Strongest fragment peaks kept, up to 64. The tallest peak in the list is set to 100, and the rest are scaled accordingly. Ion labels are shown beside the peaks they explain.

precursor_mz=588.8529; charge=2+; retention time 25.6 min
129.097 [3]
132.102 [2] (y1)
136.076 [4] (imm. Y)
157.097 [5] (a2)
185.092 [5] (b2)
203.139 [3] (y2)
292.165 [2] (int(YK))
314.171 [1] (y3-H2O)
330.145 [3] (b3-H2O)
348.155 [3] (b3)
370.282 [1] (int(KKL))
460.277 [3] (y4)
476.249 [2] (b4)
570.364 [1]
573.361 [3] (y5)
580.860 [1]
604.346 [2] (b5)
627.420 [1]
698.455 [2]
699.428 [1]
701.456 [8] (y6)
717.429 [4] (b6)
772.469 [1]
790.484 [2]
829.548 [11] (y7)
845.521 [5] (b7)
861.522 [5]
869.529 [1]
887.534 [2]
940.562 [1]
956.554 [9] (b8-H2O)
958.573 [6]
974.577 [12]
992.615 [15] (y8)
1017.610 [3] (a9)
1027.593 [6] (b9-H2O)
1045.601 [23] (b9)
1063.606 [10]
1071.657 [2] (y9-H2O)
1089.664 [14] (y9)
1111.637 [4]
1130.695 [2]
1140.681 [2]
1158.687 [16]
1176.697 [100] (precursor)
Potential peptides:
- SPYKKLKEAL - 0.99
PTMs: none
Elemental formula: C55H93N13O15
Calculated mass: 1175.6914 Da
Error: -0.1 ppm
Matched intensity: 76%
Cleavages seen: 9 of 9
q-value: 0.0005
Taxon: Homo sapiens
Precursor neutral mass: 1175.691 Da

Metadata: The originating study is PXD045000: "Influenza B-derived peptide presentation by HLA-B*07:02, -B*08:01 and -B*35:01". The biological material was derived from Homo sapiens. The sample: strain: C1R.B*07:02; material: B-lymphoblastoid cells; genotype: transfected with HLA-B*07:02; treatment: uninfected; extract: HLA class I peptides immunopurified with W6/32 antibody; fraction: pool 5. No protease was added before measurement. Acquired on Q Exactive.